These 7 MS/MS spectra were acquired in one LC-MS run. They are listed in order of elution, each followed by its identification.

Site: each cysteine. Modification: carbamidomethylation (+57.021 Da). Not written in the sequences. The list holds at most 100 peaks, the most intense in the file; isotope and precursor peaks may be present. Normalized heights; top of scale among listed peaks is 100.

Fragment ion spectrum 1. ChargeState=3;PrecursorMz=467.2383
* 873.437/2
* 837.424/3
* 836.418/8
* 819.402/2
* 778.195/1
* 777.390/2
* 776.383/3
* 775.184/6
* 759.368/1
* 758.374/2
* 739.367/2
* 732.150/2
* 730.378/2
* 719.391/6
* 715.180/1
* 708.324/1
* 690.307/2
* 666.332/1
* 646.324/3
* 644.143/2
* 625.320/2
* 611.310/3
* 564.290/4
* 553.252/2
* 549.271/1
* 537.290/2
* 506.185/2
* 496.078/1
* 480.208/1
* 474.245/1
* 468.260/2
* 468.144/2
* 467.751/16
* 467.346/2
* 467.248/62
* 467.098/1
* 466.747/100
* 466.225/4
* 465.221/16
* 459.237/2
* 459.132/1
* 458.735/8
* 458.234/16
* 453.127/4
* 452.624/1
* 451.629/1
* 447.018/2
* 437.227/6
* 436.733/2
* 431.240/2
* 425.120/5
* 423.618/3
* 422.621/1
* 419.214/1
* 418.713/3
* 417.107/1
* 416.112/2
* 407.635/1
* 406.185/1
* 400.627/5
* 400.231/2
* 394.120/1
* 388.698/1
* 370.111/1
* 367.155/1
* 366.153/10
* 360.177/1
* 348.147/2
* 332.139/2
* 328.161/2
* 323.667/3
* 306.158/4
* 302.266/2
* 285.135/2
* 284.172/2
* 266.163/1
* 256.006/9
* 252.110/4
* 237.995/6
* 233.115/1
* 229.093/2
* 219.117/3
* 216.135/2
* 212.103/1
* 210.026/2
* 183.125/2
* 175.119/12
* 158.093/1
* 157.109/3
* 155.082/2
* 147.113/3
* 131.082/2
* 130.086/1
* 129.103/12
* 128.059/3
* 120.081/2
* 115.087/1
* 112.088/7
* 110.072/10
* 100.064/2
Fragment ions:
m/z 147.113: y1 +K
m/z 284.172: y2 +H
m/z 431.240: y3 +F
m/z 625.320: y5 +GH
m/z 739.367: y6 +N
m/z 836.418: y7 +P
m/z 418.713: y7^2+
m/z 252.110: b2 +HN
m/z 366.153: b3 +N
m/z 465.221: b4 +V
m/z 233.115: b4^2+
m/z 564.290: b5 +V
m/z 129.103: y1-18
m/z 130.086: y1-17
m/z 266.163: y2-18
m/z 437.227: a4
m/z 328.161: int(NNV)
m/z 406.185: int(PNGH)
m/z 553.252: int(PNGHF)
m/z 690.307: int(PNGHFH)
m/z 110.072: Imm-H
m/z 120.081: Imm-F
m/z 367.155: b3 iso1
m/z 419.214: y7^2+ iso1
m/z 466.225: b4 iso1
m/z 837.424: y7 iso1
First choice: HNNVVPNGHFHK [confident, 99%]
Probable second peptide in the scan: RGPYHFR (2+, m/z 466.75): y1 175.119, b4 474.245, b5 611.310, b6 758.374, y6 776.383

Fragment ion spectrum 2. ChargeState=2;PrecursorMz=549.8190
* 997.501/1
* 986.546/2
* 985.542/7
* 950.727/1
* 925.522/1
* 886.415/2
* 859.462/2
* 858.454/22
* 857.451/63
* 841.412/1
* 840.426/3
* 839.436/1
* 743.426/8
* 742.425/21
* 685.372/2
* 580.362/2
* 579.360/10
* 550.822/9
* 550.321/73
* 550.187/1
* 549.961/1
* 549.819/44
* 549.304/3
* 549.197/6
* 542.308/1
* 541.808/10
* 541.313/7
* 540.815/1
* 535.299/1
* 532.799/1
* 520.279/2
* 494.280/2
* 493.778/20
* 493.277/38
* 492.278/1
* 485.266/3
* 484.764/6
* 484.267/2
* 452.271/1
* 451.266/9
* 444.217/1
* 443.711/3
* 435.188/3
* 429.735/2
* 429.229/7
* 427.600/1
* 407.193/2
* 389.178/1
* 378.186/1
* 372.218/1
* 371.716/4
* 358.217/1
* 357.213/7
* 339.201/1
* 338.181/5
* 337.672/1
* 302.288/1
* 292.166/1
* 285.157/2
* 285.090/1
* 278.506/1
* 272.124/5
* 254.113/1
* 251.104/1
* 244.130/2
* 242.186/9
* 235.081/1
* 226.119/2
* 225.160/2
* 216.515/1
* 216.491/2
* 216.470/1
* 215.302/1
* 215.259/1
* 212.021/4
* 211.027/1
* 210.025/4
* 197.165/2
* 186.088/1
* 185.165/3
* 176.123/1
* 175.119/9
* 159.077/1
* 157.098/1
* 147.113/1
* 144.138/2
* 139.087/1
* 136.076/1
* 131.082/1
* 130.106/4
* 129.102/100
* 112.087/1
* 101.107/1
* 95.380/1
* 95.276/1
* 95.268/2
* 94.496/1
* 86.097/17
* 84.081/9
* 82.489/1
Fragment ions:
m/z 175.119: y1 +R
m/z 338.181: y2 +Y
m/z 451.266: y3 +I
m/z 579.360: y4 +K
m/z 742.425: y5 +Y
m/z 371.716: y5^2+
m/z 857.451: y6 +D
m/z 429.229: y6^2+
m/z 985.542: y7 +K
m/z 493.277: y7^2+
m/z 242.186: b2 +IK
m/z 357.213: b3 +D
m/z 520.279: b4 +Y
m/z 839.436: y6-18
m/z 840.426: y6-17
m/z 484.267: y7-18^2+
m/z 484.764: y7-17^2+
m/z 225.160: b2-17
m/z 339.201: b3-18
m/z 492.278: a4
m/z 540.815: parent-18^2+
m/z 549.819: parent^2+
m/z 244.130: int(KD)
m/z 292.166: int(YK)
m/z 407.193: int(KDY)
m/z 84.081: Imm-K-17
m/z 86.097: Imm-L/I
m/z 101.107: Imm-K
m/z 112.087: Imm-R-17
m/z 136.076: Imm-Y
m/z 176.123: y1 iso1
m/z 358.217: b3 iso1
m/z 372.218: y5^2+ iso1
m/z 429.735: y6^2+ iso1
m/z 452.271: y3 iso1
m/z 485.266: y7-17^2+ iso1
m/z 493.778: y7^2+ iso1
m/z 494.280: y7^2+ iso2
m/z 580.362: y4 iso1
m/z 743.426: y5 iso1
m/z 858.454: y6 iso1
m/z 859.462: y6 iso2
m/z 986.546: y7 iso1
First choice: IKDYKIYR [confident, 99%]

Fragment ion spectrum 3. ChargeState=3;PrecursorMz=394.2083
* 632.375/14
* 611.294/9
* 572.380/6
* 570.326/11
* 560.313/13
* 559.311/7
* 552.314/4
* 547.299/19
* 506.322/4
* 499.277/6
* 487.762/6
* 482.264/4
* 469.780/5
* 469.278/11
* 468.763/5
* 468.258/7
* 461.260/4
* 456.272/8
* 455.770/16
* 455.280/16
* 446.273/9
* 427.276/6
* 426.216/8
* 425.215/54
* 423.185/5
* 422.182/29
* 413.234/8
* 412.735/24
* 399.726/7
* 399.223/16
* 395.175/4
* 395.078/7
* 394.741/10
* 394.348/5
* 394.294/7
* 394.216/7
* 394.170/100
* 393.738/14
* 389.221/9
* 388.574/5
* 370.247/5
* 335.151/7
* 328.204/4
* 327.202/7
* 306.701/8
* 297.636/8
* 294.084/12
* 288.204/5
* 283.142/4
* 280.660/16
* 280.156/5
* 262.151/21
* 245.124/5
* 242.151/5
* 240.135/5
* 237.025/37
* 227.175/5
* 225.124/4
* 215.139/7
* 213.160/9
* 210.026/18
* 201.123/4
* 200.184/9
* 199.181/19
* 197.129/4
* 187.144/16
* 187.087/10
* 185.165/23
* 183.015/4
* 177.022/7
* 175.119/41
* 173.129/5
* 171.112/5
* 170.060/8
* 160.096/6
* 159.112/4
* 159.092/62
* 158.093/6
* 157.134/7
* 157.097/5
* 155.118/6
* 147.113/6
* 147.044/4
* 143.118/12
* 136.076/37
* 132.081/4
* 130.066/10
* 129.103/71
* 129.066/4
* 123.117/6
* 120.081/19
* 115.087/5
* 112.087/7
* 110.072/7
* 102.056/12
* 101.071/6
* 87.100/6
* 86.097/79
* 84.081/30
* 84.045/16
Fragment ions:
m/z 175.119: y1 +R
m/z 262.151: y2 +S
m/z 425.215: y3 +Y
m/z 611.294: y4 +W
m/z 370.247: b3 +KQL
m/z 570.326: b5 +EA
m/z 158.093: y1-17
m/z 245.124: y2-17
m/z 297.636: y4-17^2+
m/z 240.135: b2-17
m/z 120.081: b2-18^2+
m/z 482.264: b4-17
m/z 552.314: b5-18
m/z 84.045: Imm-E-18
m/z 84.081: Imm-K-17
m/z 86.097: Imm-L/I
m/z 101.071: Imm-Q
m/z 102.056: Imm-E
m/z 112.087: Imm-R-17
m/z 136.076: Imm-Y
m/z 159.092: Imm-W
m/z 87.100: Imm-L/I iso1
m/z 160.096: Imm-W iso1
m/z 426.216: y3 iso1
First choice: KQLEAWYSR [confident, 99%]

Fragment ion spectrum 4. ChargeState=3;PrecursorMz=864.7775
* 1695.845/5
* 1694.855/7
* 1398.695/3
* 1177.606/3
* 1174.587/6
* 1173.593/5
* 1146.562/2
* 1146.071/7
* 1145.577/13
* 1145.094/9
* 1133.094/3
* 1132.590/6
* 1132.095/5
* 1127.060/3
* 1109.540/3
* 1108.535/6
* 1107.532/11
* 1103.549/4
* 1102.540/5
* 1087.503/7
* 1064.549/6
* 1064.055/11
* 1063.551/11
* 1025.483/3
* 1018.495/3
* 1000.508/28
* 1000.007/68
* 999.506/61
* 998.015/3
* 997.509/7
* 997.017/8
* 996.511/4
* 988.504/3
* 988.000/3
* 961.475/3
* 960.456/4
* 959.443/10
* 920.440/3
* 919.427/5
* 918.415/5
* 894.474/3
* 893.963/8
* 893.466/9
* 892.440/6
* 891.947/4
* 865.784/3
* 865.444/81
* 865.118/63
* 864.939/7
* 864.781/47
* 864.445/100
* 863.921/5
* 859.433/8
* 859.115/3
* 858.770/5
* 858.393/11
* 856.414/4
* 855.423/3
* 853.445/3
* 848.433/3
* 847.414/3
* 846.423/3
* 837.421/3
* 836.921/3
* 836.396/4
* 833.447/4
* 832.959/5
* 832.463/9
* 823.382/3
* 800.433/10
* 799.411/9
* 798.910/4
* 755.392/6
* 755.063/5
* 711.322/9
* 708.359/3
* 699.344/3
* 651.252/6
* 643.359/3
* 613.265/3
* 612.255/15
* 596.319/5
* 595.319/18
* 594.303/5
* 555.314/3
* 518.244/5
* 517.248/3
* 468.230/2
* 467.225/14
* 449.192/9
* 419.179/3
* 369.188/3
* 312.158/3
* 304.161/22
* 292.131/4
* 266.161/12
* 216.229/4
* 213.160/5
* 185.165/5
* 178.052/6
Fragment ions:
m/z 304.161: y2 +ER
m/z 708.359: y13^2+
m/z 836.921: y16^2+ +SGL
m/z 893.466: y17^2+ +L
m/z 999.506: y19^2+ +PD
m/z 1063.551: y20^2+ +K
m/z 1132.095: y21^2+ +H
m/z 467.225: b4
m/z 595.319: b5 +K
m/z 1177.606: b11
m/z 1145.094: b22^2+
m/z 1398.695: y13-17
m/z 699.344: y13-18^2+
m/z 312.158: b3-18
m/z 859.433: b16-18^2+
m/z 858.770: parent-18^3+
m/z 859.115: parent-17^3+
m/z 864.781: parent^3+
m/z 369.188: int(RPD)
m/z 468.230: b4 iso1
m/z 596.319: b5 iso1
m/z 837.421: y16^2+ iso1
m/z 865.118: parent^3+ iso1
m/z 893.963: y17^2+ iso1
m/z 1000.007: y19^2+ iso1
m/z 1000.508: y19^2+ iso2
m/z 1064.055: y20^2+ iso1
m/z 1064.549: y20^2+ iso2
m/z 1132.590: y21^2+ iso1
m/z 1133.094: y21^2+ iso2
First choice: [Acetyl]-TSVHKPDLSGLPTFNVAGGRPDER [fairly confident, 90%]

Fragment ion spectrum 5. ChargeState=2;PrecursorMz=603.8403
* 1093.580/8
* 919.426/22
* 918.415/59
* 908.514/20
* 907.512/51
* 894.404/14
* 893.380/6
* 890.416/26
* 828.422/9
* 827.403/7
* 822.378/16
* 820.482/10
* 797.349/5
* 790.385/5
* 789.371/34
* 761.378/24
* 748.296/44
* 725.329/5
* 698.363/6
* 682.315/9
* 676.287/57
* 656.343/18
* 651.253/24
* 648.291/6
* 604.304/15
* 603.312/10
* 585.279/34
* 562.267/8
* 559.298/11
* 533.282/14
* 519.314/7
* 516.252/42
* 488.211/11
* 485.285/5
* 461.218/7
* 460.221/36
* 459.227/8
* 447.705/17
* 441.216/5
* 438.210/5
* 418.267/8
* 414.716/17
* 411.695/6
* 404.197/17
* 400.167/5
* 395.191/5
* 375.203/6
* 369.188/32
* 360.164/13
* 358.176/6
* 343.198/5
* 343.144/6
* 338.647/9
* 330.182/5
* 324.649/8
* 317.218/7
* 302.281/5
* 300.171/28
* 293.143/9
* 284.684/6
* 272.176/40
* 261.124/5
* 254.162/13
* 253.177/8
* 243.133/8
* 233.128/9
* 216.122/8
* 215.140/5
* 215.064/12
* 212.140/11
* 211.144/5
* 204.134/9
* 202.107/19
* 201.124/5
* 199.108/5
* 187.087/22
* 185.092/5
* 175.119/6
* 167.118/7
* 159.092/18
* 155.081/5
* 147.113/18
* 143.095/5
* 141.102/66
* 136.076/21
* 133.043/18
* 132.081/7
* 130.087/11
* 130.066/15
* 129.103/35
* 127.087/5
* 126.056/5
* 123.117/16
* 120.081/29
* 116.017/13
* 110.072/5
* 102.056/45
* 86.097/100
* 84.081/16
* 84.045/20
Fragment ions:
m/z 147.113: y1 +K
m/z 204.134: y2 +G
m/z 317.218: y3 +L
m/z 418.267: y4 +T
m/z 519.314: y5 +T
m/z 820.482: y8 +STL
m/z 907.512: y9 +S
m/z 1093.580: y10 +W
m/z 300.171: b2 +LW
m/z 129.103: y1-18
m/z 130.087: y1-17
m/z 272.176: a2
m/z 84.081: Imm-K-17
m/z 86.097: Imm-L/I
m/z 159.092: Imm-W
m/z 908.514: y9 iso1
First choice: LWSSTLTTLGK [confident, 99%]

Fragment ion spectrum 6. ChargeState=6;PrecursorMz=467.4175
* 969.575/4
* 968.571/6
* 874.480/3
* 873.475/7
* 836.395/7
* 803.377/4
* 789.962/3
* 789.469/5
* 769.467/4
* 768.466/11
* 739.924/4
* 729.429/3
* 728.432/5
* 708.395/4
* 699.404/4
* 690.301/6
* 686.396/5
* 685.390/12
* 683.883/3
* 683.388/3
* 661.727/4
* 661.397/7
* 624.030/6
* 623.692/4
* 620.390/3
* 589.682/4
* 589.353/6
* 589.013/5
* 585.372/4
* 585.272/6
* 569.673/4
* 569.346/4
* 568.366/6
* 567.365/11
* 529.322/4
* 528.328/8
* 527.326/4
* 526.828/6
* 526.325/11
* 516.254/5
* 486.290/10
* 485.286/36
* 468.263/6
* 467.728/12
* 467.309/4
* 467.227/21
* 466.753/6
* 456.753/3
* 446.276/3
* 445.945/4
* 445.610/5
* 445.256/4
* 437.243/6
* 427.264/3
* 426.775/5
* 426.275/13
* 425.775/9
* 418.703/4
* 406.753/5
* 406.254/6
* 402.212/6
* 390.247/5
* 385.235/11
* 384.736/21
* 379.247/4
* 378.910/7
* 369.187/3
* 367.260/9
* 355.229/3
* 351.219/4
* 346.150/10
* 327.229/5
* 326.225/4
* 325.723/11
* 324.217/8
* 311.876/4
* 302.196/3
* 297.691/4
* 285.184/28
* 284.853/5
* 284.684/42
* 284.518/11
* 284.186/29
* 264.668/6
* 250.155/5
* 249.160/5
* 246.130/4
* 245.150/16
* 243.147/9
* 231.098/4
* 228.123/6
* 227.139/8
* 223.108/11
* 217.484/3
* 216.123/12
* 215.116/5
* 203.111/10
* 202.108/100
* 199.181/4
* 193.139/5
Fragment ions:
m/z 390.247: y3 +SKR
m/z 661.397: y6 +TGI
m/z 873.475: y8 +PD
m/z 437.243: y8^2+
m/z 683.388: y12^2+
m/z 739.924: y13^2+ +L
m/z 789.469: y14^2+ +V
m/z 569.346: y15^3+ +K
m/z 623.692: y16^3+ +Y
m/z 231.098: b2 +TE
m/z 624.030: y16^3+ iso1
m/z 683.883: y12^2+ iso1
m/z 874.480: y8 iso1
First choice: TESYSSYIYKVLKQVHPDTGISKR [fairly confident, 90%]

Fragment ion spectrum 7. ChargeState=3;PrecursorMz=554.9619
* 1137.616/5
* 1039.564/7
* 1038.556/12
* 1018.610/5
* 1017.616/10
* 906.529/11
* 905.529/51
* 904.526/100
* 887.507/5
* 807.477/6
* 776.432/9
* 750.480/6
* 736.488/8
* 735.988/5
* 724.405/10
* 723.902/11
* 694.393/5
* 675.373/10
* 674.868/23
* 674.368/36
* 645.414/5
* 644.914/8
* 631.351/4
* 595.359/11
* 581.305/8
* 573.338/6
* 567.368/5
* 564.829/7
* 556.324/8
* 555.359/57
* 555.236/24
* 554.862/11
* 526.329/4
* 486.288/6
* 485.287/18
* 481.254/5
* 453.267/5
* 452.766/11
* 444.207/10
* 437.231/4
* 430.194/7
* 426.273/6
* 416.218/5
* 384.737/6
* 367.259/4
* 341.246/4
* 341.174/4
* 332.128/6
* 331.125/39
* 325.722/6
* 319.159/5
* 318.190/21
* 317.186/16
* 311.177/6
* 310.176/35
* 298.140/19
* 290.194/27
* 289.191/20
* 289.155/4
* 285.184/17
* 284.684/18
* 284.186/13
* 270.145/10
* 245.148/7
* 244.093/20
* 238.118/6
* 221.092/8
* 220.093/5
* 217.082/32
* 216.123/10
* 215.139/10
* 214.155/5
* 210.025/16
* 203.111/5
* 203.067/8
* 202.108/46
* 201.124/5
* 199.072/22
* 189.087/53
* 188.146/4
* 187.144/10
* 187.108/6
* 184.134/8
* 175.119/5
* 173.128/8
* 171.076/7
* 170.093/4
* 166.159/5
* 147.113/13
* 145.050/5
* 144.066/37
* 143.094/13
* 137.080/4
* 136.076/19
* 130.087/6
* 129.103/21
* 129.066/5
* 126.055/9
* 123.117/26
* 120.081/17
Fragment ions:
m/z 147.113: y1 +K
m/z 310.176: y2 +Y
m/z 581.305: y4 +RD
m/z 694.393: y5 +I
m/z 807.477: y6 +L
m/z 904.526: y7 +P
m/z 452.766: y7^2+
m/z 1017.616: y8 +L
m/z 573.338: y9^2+ +Q
m/z 674.368: y11^2+ +SD
m/z 723.902: y12^2+ +V
m/z 217.082: b2 +DT
m/z 129.103: y1-18
m/z 130.087: y1-17
m/z 887.507: y7-17
m/z 564.829: y9-17^2+
m/z 199.072: b2-18
m/z 298.140: b3-18
m/z 189.087: a2
m/z 331.125: int(SDQ)
m/z 430.194: int(VSDQ)
m/z 444.207: int(SDQL)
m/z 595.359: int(PLIRD)
m/z 136.076: Imm-Y
m/z 137.080: Imm-Y iso1
m/z 311.177: y2 iso1
m/z 332.128: int(SDQ) iso1
m/z 453.267: y7^2+ iso1
m/z 674.868: y11^2+ iso1
m/z 675.373: y11^2+ iso2
m/z 724.405: y12^2+ iso1
m/z 905.529: y7 iso1
m/z 906.529: y7 iso2
First choice: DTVSDQLPLIRDYK [confident, 99%]

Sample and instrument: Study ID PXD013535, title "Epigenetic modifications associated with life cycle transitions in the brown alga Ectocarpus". Sample origin: Ectocarpus siliculosus. Sample conditions: strain: Ec32; material: histones from isolated nuclei; extract: acid-extracted histones, SDS-PAGE gel band, protease digest. The enzyme used for digestion was trypsin. MS2 spectra: HCD, acquired on Q Exactive HF-X.